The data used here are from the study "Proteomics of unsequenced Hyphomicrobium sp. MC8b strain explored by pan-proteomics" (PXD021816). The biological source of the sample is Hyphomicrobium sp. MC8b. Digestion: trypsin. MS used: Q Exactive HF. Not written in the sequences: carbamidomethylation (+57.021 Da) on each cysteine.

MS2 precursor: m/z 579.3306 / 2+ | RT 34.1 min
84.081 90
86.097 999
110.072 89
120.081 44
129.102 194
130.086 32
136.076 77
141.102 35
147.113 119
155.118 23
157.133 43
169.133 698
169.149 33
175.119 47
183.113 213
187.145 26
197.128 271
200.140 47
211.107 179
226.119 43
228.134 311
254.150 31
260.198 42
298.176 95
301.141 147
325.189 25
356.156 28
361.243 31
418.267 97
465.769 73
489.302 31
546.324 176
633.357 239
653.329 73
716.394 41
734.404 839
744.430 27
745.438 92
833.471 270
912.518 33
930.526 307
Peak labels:
84.081 → immonium K-NH3
86.097 → immonium L/I
129.102 → y1-H2O
130.086 → y1-NH3
147.113 → y1
169.133 → int. PV-CO
197.128 → int. PV
200.140 → a2
211.107 → b2-NH3
228.134 → b2
260.198 → y2
298.176 → int. PVT
325.189 → b3
361.243 → y3
418.267 → y4
465.769 → y10(2+)
489.302 → y5
546.324 → y6
633.357 → y7
716.394 → y8-H2O
734.404 → y8
833.471 → y9
912.518 → y10-H2O
930.526 → y10
Leading candidate: LNPVTSGAGTLK (confidence 99%)
Chemical formula: C50H88N14O17
Error: +1.3 ppm
Matched intensity: 83%
Cleavages seen: 10 of 11
Protein match: Tryptophan synthase beta chain (trpB, N0BDM7)
Protein positions: 174-185